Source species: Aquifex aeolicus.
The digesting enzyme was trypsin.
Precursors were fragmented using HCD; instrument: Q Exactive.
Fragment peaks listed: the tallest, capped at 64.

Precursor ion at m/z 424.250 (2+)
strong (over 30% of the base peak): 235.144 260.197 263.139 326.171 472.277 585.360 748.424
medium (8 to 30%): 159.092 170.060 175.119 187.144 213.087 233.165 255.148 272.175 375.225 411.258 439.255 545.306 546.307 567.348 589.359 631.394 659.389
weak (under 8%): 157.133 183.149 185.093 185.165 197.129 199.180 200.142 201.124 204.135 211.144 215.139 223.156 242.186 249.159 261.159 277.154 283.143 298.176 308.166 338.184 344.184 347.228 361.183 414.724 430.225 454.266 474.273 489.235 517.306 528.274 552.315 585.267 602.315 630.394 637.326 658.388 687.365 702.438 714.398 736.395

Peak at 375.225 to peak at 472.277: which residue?
gap=97.052; residue=proline (P); residue mass=97.053

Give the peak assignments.
235.144	a2+
472.277	y4+
260.197	y2+
585.360	y5+
263.139	b2+
326.171	internal LPD
748.424	y6+
213.087	internal PD
375.225	y3+
567.348	y5-H2O+
439.255	internal LPDI
249.159	internal YL-CO
242.186	y2-H2O+
277.154	internal YL
454.266	y4-H2O+
489.235	internal YLPD
183.149	internal LP-CO
185.093	internal PD-CO
211.144	internal LP

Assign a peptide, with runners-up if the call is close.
{"VYLPDIK": "99%"}

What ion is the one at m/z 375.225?
The ion y3+ accounts for m/z 375.225: the last 3 residues (DIK), charge 1+.

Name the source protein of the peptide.
Hydrogenase large subunit (mbhL2, O67092), residues 255 to 261.

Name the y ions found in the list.
y2, y3, y4, y5 and y6.